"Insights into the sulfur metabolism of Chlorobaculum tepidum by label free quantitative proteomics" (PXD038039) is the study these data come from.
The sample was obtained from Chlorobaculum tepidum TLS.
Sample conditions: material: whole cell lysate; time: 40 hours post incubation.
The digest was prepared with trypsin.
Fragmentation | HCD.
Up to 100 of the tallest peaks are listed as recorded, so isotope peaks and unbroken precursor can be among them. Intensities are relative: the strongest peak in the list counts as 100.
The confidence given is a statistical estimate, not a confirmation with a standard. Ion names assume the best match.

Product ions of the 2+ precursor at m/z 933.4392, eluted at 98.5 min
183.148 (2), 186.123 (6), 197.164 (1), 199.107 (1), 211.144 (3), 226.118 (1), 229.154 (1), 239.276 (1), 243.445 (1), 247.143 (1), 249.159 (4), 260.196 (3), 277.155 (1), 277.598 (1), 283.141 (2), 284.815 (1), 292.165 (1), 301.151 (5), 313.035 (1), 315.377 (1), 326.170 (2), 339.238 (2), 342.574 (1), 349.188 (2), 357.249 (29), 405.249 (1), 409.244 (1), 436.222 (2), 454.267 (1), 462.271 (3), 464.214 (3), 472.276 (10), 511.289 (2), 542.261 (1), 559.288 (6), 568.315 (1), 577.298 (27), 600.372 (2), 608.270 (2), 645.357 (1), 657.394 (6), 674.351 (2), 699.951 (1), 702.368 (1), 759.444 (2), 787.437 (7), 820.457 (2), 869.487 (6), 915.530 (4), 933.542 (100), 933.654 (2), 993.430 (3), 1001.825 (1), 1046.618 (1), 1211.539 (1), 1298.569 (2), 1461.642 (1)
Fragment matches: y4+ at 436.222, y6+ at 608.270, y11+ at 993.430, y13+ at 1211.539, y14+ at 1298.569, y15+ at 1461.642, b2+ at 292.165, b3+ at 405.249, b4+ at 568.315
Peptide candidates:
1. KYIYSFAGGAAEGDASMK [high, 90%]
PTMs: none
Molecular formula: C83H124N20O27S
Precursor error: -1.4 ppm
Intensity explained: 5%
Backbone bonds with an ion: 7 of 17
Protein's organism: Chlorobaculum tepidum
Observed mass: 1864.864 Da